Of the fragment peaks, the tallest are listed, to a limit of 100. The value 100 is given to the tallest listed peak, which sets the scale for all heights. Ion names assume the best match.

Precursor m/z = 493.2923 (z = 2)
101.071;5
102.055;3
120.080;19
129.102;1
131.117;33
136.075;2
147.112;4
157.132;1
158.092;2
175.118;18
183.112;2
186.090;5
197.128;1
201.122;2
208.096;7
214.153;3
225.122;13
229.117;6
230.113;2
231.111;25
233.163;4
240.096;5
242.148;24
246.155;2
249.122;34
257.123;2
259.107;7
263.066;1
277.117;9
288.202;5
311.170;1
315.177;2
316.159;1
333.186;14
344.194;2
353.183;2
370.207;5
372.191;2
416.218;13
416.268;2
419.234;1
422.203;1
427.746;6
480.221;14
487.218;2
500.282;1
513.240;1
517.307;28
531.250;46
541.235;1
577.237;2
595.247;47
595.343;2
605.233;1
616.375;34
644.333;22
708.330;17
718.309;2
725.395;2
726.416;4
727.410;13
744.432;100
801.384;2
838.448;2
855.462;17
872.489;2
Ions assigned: y1 +R 175.12 | y2 +L 288.20 | y4 +TQ 517.31 | y5 +V 616.38 | y6 +Q 744.43 | y7 +Q 872.49 | b2 +LQ 242.15 | b3 +Q 370.21 | y1-NH3 158.09 | y4-NH3 500.28 | y6-H2O 726.42 | y6-NH3 727.41 | y7-NH3 855.46 | y7-H2O 2+ 427.75 | b2-NH3 225.12 | b3-NH3 353.18 | a2 214.15 | internal VT-H2O 183.11 | internal VT 201.12 | internal TQ 230.11 | internal QQ 257.12 | imm Q 101.07
Rank 1: LQQVTQLR (0.99)
Modifications: none
Chemical formula: C42H76N14O13
Calculated mass: 984.5716 Da
Backbone bonds with an ion: 6 of 7
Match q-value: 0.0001
From protein: Anaerobic glycerol-3-phosphate dehydrogenase subunit B (glpB, Q9KLJ6)
Position in protein: 244-251
Order not fixed by the main ion series: T5-Q6

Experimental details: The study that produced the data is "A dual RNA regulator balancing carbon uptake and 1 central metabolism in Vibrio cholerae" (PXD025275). Organism of origin: Vibrio cholerae O1 biovar El Tor str. N16961. Recorded for this sample: material: cell lysate immunoprecipitate; genotype: wild type with SPA-tagged vcdP over-expression plasmid; treatment: anti-FLAG pull-down; medium: LB; time: mid-log phase. The peptides result from digestion with trypsin. Spectra from Q Exactive Plus, fragmentation method HCD.